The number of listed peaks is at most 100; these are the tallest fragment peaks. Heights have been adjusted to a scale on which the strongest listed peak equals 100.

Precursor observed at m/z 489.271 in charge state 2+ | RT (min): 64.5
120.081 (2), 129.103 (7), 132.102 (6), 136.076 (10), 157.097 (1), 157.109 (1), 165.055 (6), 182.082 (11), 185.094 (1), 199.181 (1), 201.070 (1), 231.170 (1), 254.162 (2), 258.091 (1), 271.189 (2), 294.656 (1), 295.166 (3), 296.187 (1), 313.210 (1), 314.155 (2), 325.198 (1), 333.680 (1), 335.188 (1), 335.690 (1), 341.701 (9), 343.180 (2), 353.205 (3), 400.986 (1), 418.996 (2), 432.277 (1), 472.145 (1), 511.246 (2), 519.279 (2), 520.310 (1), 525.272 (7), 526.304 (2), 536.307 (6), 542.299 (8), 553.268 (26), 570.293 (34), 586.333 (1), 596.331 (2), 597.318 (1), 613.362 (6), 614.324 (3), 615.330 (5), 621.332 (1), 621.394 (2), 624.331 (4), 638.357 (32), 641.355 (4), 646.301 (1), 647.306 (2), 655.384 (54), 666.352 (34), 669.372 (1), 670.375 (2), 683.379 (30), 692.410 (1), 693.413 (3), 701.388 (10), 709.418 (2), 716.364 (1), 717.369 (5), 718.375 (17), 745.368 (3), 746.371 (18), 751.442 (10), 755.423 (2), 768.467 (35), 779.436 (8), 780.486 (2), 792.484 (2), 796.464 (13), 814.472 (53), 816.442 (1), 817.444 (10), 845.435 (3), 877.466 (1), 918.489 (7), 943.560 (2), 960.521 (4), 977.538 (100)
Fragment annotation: y1 +Y = 182.082, y2 +I = 295.166, b2 +RR = 313.210, b5 +GPC = 570.293, b6 +I = 683.379, b7 +I = 796.464, b2-NH3 = 296.187, b3-NH3 = 353.205, b5-NH3 = 553.268, b6-NH3 = 666.352, b6-NH3(2+) = 333.680, b7-NH3 = 779.436, a5 = 542.299, a6 = 655.384, a7 = 768.467, p = 977.538, internal GPC = 258.091, internal PCI = 314.155, immonium Y = 136.076
Peptide candidates:
1) RRGPCIIY (confidence 0.98)
Calculated mass: 976.5277 Da; Intensity explained: 56%; From protein: Large ribosomal subunit protein uL4 (RPL4, P36578); Residues: 204-211; Species: Homo sapiens; Measured neutral mass: 976.527 Da; Stretches of unproven order: G3-C5

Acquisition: Species sampled: Homo sapiens. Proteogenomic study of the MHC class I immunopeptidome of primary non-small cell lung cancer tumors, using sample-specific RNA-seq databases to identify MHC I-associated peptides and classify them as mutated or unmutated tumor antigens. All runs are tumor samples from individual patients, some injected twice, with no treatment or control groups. Sample details: material: lung tumor tissue; clinical group: non-small cell lung carcinoma; extract: MHC class I immunoprecipitation (W6/32), eluted peptides. Sample preparation did not include digestion with a protease. These spectra were measured on orbitrap.